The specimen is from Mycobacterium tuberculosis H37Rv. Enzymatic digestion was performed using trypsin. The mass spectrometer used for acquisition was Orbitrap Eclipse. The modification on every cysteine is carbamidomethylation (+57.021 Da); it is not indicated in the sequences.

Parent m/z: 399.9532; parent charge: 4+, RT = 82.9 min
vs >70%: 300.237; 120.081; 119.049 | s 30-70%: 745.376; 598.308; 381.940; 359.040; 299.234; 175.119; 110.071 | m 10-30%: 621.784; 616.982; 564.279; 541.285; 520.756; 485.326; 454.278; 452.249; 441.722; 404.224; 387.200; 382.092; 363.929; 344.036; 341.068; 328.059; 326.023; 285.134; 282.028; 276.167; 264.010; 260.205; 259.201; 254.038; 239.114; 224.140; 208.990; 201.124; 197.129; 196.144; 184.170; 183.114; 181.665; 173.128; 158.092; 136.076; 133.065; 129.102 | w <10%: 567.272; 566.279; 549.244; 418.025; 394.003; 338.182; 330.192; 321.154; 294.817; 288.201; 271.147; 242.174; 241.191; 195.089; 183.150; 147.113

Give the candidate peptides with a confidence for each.
* QLLDSGTHFGHQTR - 0.99

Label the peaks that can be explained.
y1 175.119, y2 276.167, y3 404.224, y4 541.285, y4++ 271.147, y5 598.308, y6 745.376, y7++ 441.722, y7+++ 294.817, y9++ 520.756, y11++ 621.784, y1-NH3 158.092, y3-NH3 387.200, b2-H2O 224.140, b4-H2O 452.249, imm. H 110.071, imm. F 120.081

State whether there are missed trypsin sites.
None.